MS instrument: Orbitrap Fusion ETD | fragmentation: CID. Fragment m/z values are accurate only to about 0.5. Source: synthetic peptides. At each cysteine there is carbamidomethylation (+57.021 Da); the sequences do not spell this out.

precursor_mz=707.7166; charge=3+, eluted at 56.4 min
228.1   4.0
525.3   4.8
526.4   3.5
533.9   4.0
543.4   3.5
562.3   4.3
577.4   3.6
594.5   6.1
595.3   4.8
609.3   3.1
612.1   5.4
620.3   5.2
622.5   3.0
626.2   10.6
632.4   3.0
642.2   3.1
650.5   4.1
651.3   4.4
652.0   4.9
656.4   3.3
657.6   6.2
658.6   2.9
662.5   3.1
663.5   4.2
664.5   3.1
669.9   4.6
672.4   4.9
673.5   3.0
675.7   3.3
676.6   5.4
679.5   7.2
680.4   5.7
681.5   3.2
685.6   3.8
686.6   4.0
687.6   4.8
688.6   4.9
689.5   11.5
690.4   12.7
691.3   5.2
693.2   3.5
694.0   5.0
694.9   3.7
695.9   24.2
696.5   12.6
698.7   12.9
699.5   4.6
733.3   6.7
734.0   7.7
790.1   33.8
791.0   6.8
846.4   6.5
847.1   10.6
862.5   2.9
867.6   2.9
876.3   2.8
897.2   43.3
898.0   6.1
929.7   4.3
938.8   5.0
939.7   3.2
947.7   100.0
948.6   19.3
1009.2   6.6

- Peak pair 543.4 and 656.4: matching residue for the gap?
  The distance between the peaks is 113.0, which fits the residue mass of leucine or isoleucine (L/I), 113.1.

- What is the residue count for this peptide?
  A total of 19 residues.

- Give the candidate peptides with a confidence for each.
  NLTTIINEVGNDLDIAHLR
Reliability: firm
Close rivals: none found

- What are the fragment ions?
  609.3 is y5; 533.9 is y9 2+; 562.3 is y10 2+; 733.3 is y13 2+; 790.1 is y14 2+; 846.4 is y15 2+; 897.2 is y16 2+; 947.7 is y17 2+; 228.1 is b2; 543.4 is b5; 656.4 is b6; 626.2 is y17-H2O 3+; 690.4 is b13-H2O 2+

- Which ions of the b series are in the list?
  b2, b5 and b6.

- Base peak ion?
  You are looking at y17 2+ at m/z 947.7, which corresponds to the last 17 residues (TTIINEVGNDLDIAHLR), charge 2+.